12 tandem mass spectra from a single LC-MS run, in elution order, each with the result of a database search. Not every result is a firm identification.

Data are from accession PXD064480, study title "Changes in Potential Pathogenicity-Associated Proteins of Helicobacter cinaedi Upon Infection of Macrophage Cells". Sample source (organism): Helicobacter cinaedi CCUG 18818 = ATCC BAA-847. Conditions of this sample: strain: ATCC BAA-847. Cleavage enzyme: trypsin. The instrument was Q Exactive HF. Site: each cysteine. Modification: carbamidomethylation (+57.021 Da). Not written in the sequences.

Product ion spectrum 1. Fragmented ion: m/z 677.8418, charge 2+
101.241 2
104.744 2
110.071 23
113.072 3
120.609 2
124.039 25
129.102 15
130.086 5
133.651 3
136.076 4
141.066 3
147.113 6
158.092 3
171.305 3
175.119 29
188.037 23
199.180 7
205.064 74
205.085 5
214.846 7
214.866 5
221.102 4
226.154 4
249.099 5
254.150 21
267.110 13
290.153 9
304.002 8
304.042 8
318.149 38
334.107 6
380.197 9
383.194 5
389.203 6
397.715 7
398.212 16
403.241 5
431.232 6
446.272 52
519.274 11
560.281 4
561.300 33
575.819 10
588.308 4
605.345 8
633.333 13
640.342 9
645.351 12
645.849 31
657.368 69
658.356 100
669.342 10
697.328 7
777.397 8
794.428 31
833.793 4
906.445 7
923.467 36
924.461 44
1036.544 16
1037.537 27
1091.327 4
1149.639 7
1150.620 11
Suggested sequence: no peptide assigned

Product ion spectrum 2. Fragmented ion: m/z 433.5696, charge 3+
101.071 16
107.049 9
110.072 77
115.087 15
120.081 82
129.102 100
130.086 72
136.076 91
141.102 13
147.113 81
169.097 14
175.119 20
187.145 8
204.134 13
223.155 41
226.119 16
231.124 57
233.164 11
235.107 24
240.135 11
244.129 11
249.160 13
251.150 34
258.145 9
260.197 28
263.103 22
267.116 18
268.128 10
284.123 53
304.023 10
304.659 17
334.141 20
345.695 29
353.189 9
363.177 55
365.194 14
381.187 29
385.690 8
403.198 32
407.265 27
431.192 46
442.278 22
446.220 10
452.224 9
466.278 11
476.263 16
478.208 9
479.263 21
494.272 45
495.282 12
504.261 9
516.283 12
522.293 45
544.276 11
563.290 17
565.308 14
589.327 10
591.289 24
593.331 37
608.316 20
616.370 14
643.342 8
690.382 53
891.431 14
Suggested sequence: unassigned

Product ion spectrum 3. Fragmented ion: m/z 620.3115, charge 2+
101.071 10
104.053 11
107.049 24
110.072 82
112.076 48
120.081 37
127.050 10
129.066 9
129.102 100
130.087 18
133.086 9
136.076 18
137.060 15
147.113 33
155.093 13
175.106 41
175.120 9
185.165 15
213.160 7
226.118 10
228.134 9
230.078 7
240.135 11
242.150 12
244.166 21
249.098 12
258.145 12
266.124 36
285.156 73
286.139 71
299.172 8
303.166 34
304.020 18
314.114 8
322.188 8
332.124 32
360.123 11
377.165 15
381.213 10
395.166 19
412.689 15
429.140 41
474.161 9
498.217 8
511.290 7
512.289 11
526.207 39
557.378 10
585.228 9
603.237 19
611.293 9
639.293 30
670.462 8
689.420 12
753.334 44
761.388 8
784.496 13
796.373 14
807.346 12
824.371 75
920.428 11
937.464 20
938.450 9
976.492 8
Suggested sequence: no confident match

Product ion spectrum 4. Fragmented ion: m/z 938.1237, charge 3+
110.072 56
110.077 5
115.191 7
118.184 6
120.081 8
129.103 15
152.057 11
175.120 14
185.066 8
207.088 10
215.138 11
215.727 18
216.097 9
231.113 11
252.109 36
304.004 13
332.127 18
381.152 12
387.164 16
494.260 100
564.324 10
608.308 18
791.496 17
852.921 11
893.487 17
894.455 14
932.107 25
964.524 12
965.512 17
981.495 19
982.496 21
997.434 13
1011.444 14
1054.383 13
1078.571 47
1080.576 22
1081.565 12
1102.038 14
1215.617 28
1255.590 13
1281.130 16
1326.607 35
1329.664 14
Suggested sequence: no confident match

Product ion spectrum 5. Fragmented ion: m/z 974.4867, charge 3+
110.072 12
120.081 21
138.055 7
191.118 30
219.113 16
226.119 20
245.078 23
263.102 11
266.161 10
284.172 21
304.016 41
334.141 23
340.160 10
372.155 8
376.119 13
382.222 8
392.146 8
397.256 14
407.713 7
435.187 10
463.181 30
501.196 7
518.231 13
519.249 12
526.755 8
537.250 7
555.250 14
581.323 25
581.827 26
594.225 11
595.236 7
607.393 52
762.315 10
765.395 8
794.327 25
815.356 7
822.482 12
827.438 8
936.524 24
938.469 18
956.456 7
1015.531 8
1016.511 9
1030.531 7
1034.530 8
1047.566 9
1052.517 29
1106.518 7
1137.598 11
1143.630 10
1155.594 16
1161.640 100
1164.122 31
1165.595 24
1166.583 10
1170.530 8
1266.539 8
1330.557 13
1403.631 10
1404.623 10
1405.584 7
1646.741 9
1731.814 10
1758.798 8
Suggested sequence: unknown

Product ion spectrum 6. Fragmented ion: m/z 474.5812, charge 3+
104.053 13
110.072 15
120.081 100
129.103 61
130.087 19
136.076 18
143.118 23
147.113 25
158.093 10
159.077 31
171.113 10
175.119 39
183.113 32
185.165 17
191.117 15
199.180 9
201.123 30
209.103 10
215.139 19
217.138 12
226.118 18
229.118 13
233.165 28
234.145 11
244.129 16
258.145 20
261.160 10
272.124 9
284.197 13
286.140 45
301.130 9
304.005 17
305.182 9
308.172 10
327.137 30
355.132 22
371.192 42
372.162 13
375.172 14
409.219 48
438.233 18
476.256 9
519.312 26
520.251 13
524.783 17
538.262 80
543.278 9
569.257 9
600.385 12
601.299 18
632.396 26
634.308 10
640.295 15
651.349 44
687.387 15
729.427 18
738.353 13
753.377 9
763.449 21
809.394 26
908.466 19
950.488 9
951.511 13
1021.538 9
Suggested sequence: unknown
Some peaks fit a peptide that may have been co-isolated: LDGLLVAHYYQK, 3+, precursor 473.93. Ions: y1 147.113, b2 229.118, b3 286.140, y3 438.233, y4 601.299, y5 738.353, y6 809.394, y7 908.466

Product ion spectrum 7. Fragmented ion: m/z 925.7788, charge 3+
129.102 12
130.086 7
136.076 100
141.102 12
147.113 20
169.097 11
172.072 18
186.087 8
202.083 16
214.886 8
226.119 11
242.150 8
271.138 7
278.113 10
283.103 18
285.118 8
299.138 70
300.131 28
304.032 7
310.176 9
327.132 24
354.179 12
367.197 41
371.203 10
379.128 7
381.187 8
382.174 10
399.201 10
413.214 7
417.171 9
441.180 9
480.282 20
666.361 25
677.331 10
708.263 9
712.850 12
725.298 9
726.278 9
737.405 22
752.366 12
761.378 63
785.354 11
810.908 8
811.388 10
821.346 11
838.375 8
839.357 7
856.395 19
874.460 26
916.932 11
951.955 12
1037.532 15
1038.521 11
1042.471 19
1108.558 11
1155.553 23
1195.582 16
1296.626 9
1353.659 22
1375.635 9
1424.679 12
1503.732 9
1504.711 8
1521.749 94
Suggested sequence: none found

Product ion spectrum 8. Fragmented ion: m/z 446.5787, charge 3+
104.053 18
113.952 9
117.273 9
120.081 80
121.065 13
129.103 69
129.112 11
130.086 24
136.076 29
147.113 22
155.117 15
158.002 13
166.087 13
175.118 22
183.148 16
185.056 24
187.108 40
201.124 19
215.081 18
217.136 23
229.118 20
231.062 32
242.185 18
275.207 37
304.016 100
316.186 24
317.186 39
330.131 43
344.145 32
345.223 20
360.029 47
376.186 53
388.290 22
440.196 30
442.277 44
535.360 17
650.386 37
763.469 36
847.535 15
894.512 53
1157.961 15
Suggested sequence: no confident match

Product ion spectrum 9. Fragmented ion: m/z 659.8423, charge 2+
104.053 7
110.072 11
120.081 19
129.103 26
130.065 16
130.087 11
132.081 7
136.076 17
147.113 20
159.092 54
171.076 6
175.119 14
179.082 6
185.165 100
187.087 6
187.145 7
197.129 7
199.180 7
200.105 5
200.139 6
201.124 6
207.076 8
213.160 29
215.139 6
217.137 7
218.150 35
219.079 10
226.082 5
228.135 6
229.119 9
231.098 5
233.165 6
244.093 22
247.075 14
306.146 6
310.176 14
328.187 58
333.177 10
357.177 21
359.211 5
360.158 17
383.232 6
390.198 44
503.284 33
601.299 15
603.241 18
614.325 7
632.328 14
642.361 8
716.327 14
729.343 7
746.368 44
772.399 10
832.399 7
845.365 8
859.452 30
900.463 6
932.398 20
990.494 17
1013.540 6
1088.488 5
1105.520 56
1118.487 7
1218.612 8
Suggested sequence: no reliable match
Some peaks fit a peptide that may have been co-isolated: VLDMLNEIGDAK, 2+, precursor 659.34. Ions: y1 147.113, b2 213.160, y2 218.150, b3 328.187, y3 333.177, y4 390.198, y5 503.284, y6 632.328, y7 746.368, y8 859.452, y9 990.494, y10 1105.520

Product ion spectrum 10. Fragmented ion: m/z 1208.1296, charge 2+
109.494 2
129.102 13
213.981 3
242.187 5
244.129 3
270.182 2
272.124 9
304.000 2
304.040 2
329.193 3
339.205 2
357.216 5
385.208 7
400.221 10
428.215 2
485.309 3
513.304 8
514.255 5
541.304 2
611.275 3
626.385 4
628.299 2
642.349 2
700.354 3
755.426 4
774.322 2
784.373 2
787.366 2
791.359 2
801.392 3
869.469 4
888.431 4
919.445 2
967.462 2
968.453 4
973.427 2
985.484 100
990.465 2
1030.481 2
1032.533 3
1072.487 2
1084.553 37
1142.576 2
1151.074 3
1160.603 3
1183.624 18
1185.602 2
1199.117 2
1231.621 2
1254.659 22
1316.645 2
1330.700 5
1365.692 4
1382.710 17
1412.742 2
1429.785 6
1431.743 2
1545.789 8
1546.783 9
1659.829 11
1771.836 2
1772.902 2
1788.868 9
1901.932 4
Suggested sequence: no reliable match

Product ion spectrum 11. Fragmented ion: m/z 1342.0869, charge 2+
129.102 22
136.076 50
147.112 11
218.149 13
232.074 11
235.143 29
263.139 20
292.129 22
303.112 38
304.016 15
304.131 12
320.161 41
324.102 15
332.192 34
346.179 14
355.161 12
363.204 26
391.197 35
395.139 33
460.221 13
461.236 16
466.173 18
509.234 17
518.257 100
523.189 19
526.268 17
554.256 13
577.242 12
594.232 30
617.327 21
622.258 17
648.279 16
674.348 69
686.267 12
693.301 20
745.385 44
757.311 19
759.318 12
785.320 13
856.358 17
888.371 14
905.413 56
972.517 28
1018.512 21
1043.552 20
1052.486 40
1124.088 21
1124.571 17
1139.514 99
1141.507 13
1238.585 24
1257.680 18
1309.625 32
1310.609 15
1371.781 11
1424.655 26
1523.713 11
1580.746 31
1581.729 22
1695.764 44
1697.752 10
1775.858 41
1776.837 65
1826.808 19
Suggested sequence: unassigned

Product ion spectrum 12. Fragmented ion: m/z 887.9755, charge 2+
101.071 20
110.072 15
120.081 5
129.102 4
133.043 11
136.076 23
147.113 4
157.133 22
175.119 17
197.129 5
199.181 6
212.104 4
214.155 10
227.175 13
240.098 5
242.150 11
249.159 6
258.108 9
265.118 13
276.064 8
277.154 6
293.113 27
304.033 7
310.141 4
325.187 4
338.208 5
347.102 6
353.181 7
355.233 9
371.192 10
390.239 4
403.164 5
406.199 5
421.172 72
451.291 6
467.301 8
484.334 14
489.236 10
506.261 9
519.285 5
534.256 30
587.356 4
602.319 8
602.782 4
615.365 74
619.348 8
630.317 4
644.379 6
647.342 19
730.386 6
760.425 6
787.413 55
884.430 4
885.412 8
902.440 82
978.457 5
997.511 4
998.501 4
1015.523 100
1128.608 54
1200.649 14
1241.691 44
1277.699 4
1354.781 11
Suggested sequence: no reliable match